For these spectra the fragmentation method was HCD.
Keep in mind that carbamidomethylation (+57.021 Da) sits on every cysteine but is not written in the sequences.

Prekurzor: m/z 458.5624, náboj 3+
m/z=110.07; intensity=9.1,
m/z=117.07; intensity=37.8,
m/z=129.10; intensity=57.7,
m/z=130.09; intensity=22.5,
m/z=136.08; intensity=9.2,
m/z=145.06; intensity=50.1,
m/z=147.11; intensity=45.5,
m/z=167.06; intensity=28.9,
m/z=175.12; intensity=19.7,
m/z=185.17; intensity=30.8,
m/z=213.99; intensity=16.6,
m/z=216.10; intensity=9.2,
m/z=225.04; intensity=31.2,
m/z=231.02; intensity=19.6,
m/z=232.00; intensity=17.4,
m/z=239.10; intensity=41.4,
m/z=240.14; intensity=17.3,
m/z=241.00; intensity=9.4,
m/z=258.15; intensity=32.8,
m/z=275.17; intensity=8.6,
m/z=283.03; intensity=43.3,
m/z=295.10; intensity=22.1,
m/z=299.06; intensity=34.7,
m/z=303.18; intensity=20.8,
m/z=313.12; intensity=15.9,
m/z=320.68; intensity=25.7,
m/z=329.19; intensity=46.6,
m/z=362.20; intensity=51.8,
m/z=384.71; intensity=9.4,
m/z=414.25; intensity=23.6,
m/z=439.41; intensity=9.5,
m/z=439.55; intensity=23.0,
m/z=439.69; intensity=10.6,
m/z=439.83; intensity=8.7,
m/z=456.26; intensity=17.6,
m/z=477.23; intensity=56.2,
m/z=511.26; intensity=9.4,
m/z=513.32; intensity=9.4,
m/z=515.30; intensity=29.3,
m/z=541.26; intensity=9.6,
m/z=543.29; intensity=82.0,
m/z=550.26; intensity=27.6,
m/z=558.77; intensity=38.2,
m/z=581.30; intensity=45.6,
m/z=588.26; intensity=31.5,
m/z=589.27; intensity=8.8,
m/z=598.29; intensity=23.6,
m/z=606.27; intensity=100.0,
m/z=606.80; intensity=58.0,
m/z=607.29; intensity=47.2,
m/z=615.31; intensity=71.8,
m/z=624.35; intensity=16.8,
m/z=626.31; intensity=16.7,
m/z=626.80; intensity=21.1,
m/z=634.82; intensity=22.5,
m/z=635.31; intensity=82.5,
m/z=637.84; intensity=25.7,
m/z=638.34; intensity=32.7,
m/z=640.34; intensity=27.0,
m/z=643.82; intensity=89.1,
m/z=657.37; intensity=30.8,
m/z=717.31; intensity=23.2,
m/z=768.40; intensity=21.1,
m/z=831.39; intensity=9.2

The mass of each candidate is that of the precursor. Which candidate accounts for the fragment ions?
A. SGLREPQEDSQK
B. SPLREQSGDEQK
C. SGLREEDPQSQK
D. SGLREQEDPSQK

Result: A, SGLREPQEDSQK. The b and y ion matches total 18 for A, 4 for B, 12 for C and 12 for D.

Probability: 99%
Ions assigned: {"117.07": "a2", "129.10": "y1-H2O", "130.09": "y1-NH3", "145.06": "b2", "147.11": "y1", "216.10": "internal-SQ", "240.14": "b3-H2O", "258.15": "b3", "275.17": "y2", "320.68": "b6 2+", "362.20": "y3", "384.71": "b7 2+", "414.25": "b4", "456.26": "internal-GLRE", "477.23": "y4", "511.26": "internal-REPQ", "515.30": "a5", "543.29": "b5", "550.26": "b10 2+", "558.77": "y9 2+", "588.26": "y5-H2O", "606.27": "y5", "606.80": "y10-NH3 2+", "615.31": "y10 2+", "634.82": "y11-H2O 2+", "635.31": "y11-NH3 2+", "640.34": "b6", "643.82": "y11 2+", "717.31": "y6-NH3", "768.40": "b7", "831.39": "y7"}